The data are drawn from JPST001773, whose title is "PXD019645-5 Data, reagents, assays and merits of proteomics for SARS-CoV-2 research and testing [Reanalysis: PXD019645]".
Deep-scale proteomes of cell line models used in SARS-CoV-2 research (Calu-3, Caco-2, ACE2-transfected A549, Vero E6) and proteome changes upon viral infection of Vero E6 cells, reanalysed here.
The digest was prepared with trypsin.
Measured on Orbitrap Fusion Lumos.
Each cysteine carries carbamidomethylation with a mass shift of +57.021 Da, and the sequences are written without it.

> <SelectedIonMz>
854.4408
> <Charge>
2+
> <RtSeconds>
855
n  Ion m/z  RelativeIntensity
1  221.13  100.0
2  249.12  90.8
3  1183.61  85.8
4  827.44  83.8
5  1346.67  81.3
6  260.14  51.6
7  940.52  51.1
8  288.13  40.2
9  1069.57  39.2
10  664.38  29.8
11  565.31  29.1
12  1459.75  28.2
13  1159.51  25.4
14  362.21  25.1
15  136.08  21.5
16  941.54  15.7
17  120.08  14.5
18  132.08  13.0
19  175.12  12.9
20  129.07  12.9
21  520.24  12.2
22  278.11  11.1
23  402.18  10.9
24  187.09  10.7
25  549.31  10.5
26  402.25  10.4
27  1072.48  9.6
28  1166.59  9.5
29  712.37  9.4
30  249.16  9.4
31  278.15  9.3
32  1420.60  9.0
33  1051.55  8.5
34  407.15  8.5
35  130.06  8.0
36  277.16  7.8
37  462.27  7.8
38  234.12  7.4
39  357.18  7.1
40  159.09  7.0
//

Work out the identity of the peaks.
mz,ion
175.12,y1 +R
402.25,y3 +NI
565.31,y4 +Y
664.38,y5 +V
827.44,y6 +Y
940.52,y7 +L
1069.57,y8 +E
1183.61,y9 +N
1346.67,y10 +Y
1459.75,y11 +L
249.12,b2 +TF
362.21,b3 +L
1051.55,y8-H2O
1166.59,y9-NH3
221.13,a2
249.16,internal LY-CO
277.16,internal LY
278.11,internal YN
357.18,internal NEL
407.15,internal YNE
520.24,internal LYNE
120.08,immonium F
136.08,immonium Y

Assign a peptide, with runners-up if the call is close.
TFLYNELYVYNIR, probability 99%
Probable co-eluting peptide: TWNFSMNDYSALMK [z=2] - y2 278.15, b2 288.13, b3 402.18, y4 462.27, y5 549.31, y6 712.37, y9 1072.48, y10 1159.51